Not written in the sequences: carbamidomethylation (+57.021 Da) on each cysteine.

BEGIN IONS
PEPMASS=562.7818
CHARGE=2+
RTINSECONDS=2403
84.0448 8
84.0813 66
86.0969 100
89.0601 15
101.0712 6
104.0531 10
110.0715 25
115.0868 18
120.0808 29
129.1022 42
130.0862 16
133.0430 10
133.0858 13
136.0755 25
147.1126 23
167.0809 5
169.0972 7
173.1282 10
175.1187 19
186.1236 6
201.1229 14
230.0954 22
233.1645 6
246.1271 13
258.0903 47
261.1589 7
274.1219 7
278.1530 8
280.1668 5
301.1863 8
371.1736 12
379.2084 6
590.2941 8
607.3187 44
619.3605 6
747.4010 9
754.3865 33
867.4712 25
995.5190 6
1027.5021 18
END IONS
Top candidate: PCIFPATYR
Probability: 99%
Modifications: only the fixed ones
Elemental formula: C52H77N13O13S
Theoretical neutral mass: 1123.5485 Da
Cleavages seen: 5 of 8
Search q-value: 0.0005
Neutral mass: 1123.549 Da
Order not fixed by the main ion series: P5-Y8
Fragment assignments:
  86.0969 imm L/I
  120.0808 imm F
  133.0430 imm C(cam)
  136.0755 imm Y
  169.0972 int. PA
  175.1187 y1
  230.0954 a2
  233.1645 int. IF-CO
  246.1271 int. CI-CO
  258.0903 b2
  261.1589 int. IF
  274.1219 int. CI
  371.1736 b3
  590.2941 y5-NH3
  607.3187 y5
  754.3865 y6
  867.4712 y7
  1027.5021 y8

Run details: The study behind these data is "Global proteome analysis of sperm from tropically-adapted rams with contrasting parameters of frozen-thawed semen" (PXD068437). The sample comes from Ovis aries. The sample: strain: hair sheep. The protease used was trypsin. MS instrument: Q Exactive Plus.